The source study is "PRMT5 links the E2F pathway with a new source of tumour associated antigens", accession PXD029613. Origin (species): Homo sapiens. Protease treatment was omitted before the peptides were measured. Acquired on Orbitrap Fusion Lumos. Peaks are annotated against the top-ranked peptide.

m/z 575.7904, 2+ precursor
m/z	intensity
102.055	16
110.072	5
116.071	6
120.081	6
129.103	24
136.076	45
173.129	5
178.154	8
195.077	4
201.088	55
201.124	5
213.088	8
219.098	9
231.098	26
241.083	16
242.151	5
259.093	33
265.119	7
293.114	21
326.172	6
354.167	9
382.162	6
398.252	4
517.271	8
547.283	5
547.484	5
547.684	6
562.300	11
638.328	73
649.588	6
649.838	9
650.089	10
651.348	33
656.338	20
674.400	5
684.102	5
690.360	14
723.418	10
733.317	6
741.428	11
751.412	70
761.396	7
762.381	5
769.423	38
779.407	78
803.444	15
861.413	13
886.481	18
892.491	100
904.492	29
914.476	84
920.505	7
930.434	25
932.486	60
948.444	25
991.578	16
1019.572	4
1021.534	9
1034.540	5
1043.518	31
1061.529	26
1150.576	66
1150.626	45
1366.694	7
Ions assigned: 102.055 -> a1; 136.076 -> Y immonium; 201.088 -> y2-H2O; 219.098 -> y2; 231.098 -> a2; 241.083 -> b2-H2O; 242.151 -> internal-IQ; 259.093 -> b2; 265.119 -> internal-YE-CO; 293.114 -> internal-YE; 354.167 -> b3-H2O; 382.162 -> y3; 398.252 -> internal-IQR; 562.300 -> internal-RLYE; 638.328 -> b5-H2O; 651.348 -> y5; 656.338 -> b5; 741.428 -> a6; 751.412 -> b6-H2O; 761.396 -> y6-H2O; 762.381 -> y6-NH3; 769.423 -> b6; 779.407 -> y6; 892.491 -> y7; 904.492 -> a7; 914.476 -> b7-H2O; 932.486 -> b7; 1021.534 -> y8; 1043.518 -> b8-H2O; 1061.529 -> b8; 1150.576 -> precursor
Sequence: EEIQRLYEA
Assignment confidence: almost certain
Formula: C50H79N13O18
Theoretical neutral mass: 1149.5666 Da
Mass error: -0.3 ppm
Share of listed intensity explained: 74%
Bonds covered: 8 of 8
From protein: Calcineurin-binding protein cabin-1 (CABIN1, Q9Y6J0)
Position in protein: 694-702
Protein's organism: Homo sapiens
Precursor neutral mass: 1149.566 Da
Stretches of unproven order: none